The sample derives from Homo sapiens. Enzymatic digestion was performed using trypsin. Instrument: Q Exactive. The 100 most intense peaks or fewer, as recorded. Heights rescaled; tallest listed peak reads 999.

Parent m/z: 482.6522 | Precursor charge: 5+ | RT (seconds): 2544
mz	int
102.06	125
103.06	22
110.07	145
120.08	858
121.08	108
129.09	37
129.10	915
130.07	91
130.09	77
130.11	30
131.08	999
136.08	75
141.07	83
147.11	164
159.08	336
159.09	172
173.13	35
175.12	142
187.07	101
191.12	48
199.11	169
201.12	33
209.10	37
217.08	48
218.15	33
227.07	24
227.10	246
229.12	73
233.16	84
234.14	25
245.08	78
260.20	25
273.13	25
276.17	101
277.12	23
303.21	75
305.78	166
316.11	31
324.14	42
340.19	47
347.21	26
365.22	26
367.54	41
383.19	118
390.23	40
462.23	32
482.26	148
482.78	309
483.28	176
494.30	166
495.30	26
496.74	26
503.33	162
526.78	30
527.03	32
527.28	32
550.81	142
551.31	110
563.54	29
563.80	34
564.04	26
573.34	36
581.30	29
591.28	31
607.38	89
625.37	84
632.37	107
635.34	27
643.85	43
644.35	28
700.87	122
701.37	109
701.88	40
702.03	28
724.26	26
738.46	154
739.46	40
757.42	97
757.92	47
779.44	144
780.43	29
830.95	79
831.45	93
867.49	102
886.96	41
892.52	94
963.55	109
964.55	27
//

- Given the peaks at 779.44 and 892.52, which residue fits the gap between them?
  A residue mass of 113.08, that of leucine or isoleucine (L/I), matches the observed gap of 113.08.

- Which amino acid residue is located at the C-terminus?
  Arginine (R).

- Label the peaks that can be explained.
  a(2) = 131.08, imm F = 120.08, b(2) = 159.08, imm W = 159.09, y(4) = 503.33, imm H = 110.07, y(6) = 779.44, y(9)++ = 550.81, y(1) = 175.12, imm E = 102.06, y(11)++ = 700.87, y(9)++ isotope = 551.31, y(8) = 963.55, y(11)++ isotope = 701.37, imm F isotope = 121.08, y(5) = 632.37, int AD = 187.07, int FK = 276.17, y(12)++ = 757.42, y(7) = 892.52, y(13)++ isotope = 831.45, b(2)-H2O = 141.07, y(13)++ = 830.95, int DE = 245.08, y(2) = 303.21, int ES = 217.08, y(12)++ isotope = 757.92, y(10)++ = 643.85, int WH = 324.14, y(14)-NH3++ = 886.96, y(9)+++ = 367.54, y(11)++ 2nd isotope = 701.88, y(6)++ = 390.23, int HA = 209.10, int SI-CO = 173.13, int SI = 201.12, int FKAD = 462.23, int ADE = 316.11, y(10)++ isotope = 644.35, y(17)+++ = 702.03, y(10)-NH3++ = 635.34, y(8) isotope = 964.55, b(9)-NH3++ = 496.74, int AFK = 347.21, int DE-H2O = 227.07, int EF = 277.12

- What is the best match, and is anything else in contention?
  SAFKADEFLNWHALFESIKR
Estimated probability: 99%

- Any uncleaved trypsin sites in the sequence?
  Yes; the enzyme missed 2, after K4 and K19.